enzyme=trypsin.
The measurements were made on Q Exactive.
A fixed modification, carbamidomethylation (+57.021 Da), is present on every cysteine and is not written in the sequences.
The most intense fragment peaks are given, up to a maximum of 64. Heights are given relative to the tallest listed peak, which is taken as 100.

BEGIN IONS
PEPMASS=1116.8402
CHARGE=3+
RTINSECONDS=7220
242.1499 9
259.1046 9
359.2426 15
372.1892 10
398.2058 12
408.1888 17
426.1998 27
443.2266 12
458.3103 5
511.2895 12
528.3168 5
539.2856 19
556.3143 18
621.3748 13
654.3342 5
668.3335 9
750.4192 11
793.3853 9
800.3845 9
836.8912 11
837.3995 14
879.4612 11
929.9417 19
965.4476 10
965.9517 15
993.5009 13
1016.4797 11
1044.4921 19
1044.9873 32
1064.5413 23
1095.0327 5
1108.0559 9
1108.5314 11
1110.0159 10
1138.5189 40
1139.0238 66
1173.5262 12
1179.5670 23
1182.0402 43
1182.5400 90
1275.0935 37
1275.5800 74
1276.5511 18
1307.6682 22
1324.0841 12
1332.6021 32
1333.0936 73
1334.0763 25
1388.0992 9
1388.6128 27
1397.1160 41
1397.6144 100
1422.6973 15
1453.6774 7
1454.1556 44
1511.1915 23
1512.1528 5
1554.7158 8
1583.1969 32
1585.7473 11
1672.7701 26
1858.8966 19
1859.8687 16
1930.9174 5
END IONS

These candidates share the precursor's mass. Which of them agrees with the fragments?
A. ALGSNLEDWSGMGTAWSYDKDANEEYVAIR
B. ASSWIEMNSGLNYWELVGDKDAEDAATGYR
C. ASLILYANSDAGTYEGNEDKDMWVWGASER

A. Matched b and y ion counts: 30 for A, 0 for B and 0 for C.

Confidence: 99%
Ion assignments: 359.2426 (y3), 458.3103 (y4), 621.3748 (y5), 750.4192 (y6), 879.4612 (y7), 993.5009 (y8), 1064.5413 (y9), 1179.5670 (y10), 1307.6682 (y11), 654.3342 (y11 2+), 1422.6973 (y12), 1585.7473 (y13), 793.3853 (y13 2+), 1672.7701 (y14), 836.8912 (y14 2+), 1858.8966 (y15), 929.9417 (y15 2+), 965.4476 (y16 2+), 1044.4921 (y18 2+), 1110.0159 (y19 2+), 1138.5189 (y20 2+), 1182.0402 (y21 2+), 1275.0935 (y22 2+), 1332.6021 (y23 2+), 1397.1160 (y24 2+), 1453.6774 (y25 2+), 242.1499 (b3), 443.2266 (b5), 556.3143 (b6), 800.3845 (b8), 1173.5262 (y21-NH3 2+), 1324.0841 (y23-NH3 2+), 1388.0992 (y24-H2O 2+), 1388.6128 (y24-NH3 2+), 426.1998 (b5-NH3), 539.2856 (b6-NH3), 668.3335 (b7-NH3), 528.3168 (a6), 259.1046 (internal GSN), 372.1892 (internal LGSN), 837.3995 (y14 2+ 13C), 965.9517 (y16 2+ 13C), 1044.9873 (y18 2+ 13C), 1139.0238 (y20 2+ 13C), 1182.5400 (y21 2+ 13C), 1333.0936 (y23 2+ 13C), 1397.6144 (y24 2+ 13C)